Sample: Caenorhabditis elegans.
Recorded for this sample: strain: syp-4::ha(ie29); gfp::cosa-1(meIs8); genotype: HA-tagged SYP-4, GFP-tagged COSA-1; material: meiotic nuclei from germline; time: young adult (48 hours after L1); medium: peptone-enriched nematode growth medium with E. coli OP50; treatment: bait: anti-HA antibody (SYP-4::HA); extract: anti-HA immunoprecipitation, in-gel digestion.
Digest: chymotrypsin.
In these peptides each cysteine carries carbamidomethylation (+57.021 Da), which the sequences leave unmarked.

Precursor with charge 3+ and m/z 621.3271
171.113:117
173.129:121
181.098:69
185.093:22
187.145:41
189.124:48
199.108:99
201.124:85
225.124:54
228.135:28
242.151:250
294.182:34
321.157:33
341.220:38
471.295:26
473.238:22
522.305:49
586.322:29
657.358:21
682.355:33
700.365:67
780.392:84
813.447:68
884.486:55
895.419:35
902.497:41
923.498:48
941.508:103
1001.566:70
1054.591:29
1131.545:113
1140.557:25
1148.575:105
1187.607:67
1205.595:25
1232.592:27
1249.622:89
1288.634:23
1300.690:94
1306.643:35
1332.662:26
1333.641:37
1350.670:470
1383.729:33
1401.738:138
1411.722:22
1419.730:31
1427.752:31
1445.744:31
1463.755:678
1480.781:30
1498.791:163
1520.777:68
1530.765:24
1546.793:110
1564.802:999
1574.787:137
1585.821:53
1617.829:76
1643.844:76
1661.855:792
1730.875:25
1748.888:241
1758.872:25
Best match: ISPTLTTPRDEELARY
Certainty: 0.99
Molecular formula: C81H132N22O28; Calculated mass: 1860.9581 Da; Matched intensity: 67%; Backbone bonds with an ion: 10 of 15; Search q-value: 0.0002; Protein's organism: Caenorhabditis elegans; Neutral mass: 1860.959 Da; Cleavage: one end was not made by the enzyme
Assigned peaks: 1564.802 y13; 1661.855 y14; 1463.755 y12; 1350.670 y11; 1748.888 y15; 173.129 a2; 171.113 PT-CO internal; 1131.545 y9-NH3; 1546.793 y13-H2O; 1148.575 y9; 199.108 PT internal; 1249.622 y10; 201.124 b2; 780.392 y6; 1643.844 y14-H2O; 181.098 PT-H2O internal; 522.305 y4; 1333.641 y11-NH3; 895.419 y7; 321.157 y2-NH3; 1445.744 y12-H2O; 1232.592 y10-NH3; 1332.662 y11-H2O; 1730.875 y15-H2O; 185.093 SP internal